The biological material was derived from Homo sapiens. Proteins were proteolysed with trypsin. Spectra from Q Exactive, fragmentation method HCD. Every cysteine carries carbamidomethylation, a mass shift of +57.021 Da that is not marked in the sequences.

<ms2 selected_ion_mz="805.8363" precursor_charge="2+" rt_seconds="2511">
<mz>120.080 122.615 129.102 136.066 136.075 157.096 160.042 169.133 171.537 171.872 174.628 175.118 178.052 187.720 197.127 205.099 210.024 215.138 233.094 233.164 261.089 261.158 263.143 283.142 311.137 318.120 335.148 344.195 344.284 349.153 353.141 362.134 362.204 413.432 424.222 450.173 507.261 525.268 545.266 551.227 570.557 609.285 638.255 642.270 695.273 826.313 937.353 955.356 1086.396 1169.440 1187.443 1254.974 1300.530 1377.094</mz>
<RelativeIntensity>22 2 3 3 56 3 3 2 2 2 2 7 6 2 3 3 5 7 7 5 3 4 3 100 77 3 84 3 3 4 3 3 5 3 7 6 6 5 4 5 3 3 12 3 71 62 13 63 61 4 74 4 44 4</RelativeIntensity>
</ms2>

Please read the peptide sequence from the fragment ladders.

The precursor is at m/z 805.8363, its charge is 2+, and its neutral mass is 1609.658 Da.

From a start of water plus a proton (19.018), the y ions read from the C-terminal end:
y1 175.118: +156.100 = R
y2 335.148: +160.030 = C(+57.02)
y3 450.173: +115.025 = D
y5 638.255: +188.082 = possibly S + T
y6 695.273: +57.018 = G
y7 826.313: +131.040 = M
y8 955.356: +129.043 = E
y9 1086.396: +131.040 = M
y10 1187.443: +101.047 = T
y11 1300.530: +113.087 = L/I
From the last y ion up to MH+: 310.14 = possibly F + Y

b ions read from the N-terminal end; the starting point is a proton (1.007):
b2 311.137: +310.130 = possibly F + Y
b3 424.222: +113.085 = L/I
b4 525.268: +101.046 = T

Putting the steps together: (310.130 Da)LTMEMG(188.082 Da)DCR. This is not a full sequence. Each L may be isoleucine.

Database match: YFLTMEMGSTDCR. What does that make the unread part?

- YF: calculated 310.132, observed 310.130
- ST: calculated 188.080, observed 188.082
The peptide's calculated mass is 1609.657 Da.

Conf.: confident, 99%
Explained peaks:
a2: 283.14
y2: 335.15
b2: 311.14
y10: 1187.44
y6: 695.27
y8: 955.36
y7: 826.31
y9: 1086.40
immonium Y: 136.08
y11: 1300.53
immonium F: 120.08
y8-18: 937.35
y5: 638.26
internal TM: 233.09
b3: 424.22
internal LT: 215.14
y1: 175.12
y3: 450.17
b4-18: 507.26
internal FLT: 362.20
internal FL-28: 233.16
b4: 525.27
y10-18: 1169.44
internal FL: 261.16
internal FLT-18: 344.20
internal ME: 261.09
internal LT-18: 197.13
internal TME: 362.13
y2-17: 318.12
internal TM-28: 205.10